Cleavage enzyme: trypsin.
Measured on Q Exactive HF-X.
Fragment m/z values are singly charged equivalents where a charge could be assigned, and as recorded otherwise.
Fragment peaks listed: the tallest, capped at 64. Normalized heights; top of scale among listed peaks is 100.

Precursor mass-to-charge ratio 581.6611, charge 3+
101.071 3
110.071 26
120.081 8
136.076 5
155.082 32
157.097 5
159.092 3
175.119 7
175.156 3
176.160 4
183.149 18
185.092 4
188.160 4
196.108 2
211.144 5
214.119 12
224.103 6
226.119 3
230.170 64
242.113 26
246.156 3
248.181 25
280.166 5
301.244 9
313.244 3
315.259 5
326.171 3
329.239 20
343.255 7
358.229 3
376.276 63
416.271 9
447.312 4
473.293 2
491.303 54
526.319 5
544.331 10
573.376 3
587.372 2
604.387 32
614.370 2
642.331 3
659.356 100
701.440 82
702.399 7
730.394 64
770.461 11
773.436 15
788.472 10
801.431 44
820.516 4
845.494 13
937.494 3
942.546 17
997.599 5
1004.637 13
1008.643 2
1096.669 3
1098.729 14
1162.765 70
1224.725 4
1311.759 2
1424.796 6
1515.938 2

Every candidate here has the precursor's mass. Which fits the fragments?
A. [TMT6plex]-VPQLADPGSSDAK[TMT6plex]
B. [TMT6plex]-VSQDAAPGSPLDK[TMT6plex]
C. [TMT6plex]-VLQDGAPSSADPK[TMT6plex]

Best fit: B
Matches among the b and y ions: 4 for A, 14 for B and 2 for C.

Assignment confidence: almost certain, 99%
What each peak is: 101.071 [Imm-Q], 155.082 [internal-PG], 157.097 [internal-SP-CO], 183.149 [internal-PL-CO], 185.092 [internal-SP], 211.144 [internal-PL], 224.103 [internal-PGS-H2O], 226.119 [internal-APG], 230.170 [whole tag], 242.113 [internal-PGS], 246.156 [y2++], 301.244 [a1], 326.171 [internal-PLD], 329.239 [b1], 376.276 [y1], 416.271 [b2], 473.293 [y2-H2O], 491.303 [y2], 526.319 [b3-H2O], 544.331 [b3], 604.387 [y3], 642.331 [b4-NH3], 659.356 [b4], 701.440 [y4], 702.399 [a5], 730.394 [b5], 770.461 [y5-H2O], 773.436 [a6], 788.472 [y5], 801.431 [b6], 845.494 [y6], 937.494 [b8-H2O], 942.546 [y7]